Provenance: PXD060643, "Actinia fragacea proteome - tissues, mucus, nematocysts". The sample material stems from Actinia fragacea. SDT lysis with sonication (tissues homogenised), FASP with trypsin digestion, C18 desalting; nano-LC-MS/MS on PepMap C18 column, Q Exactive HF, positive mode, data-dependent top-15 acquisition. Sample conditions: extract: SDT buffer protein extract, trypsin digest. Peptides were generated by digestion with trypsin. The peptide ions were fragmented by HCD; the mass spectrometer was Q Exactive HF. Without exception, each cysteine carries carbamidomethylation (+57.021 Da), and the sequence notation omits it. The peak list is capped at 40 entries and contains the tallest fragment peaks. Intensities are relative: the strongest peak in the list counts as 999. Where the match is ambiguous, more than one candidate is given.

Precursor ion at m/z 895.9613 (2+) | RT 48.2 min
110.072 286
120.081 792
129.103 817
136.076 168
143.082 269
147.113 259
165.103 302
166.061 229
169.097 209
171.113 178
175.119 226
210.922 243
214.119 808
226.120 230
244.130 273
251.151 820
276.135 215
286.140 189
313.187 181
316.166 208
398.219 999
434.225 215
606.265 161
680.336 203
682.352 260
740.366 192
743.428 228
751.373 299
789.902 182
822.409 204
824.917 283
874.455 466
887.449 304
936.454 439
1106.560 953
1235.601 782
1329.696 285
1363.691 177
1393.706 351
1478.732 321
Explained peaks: 398.219 b3+; 251.151 b2+; 129.103 y1-H2O+; 120.081 immonium F; 1393.706 y13+; 887.449 precursor-NH3++; 110.072 immonium H; 147.113 y1+; 743.428 y7+; 434.225 y4+; 136.076 immonium Y
Match: IHFPM[Oxidation]ATYAPVISAEK
Probability: 0.90
PTMs: oxidation on M5
Calculated mass: 1789.9073 Da
Intensity explained: 37%
Cleavages seen: 5 of 15
Order not fixed by the main ion series: I1-H2, P4-A9, P10-I12, S13-E15